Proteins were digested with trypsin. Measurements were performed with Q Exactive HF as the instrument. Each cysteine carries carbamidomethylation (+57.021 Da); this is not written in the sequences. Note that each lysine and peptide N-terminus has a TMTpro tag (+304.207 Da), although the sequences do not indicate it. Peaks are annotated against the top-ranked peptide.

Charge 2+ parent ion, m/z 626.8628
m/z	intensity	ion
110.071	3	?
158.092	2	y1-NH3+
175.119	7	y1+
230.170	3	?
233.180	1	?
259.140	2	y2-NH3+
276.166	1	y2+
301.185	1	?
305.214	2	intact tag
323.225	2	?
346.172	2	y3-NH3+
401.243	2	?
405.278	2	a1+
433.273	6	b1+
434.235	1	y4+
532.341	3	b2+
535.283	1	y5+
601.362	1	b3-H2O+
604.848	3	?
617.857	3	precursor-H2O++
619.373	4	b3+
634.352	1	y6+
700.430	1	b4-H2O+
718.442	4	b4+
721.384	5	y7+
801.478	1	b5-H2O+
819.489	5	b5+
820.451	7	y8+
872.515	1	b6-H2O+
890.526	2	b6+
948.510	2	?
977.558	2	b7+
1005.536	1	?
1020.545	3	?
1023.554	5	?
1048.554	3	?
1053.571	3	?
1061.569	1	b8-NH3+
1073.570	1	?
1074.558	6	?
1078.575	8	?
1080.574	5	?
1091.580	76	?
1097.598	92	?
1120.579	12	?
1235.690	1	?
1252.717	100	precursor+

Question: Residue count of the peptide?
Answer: Length: 9 residues.

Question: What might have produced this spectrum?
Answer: QVSVTASTR (confident, 99%)

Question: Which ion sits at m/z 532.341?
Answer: m/z 532.341 represents b2+, namely the first 2 residues (QV), charge 1+.

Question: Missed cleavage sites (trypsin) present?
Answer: It has none.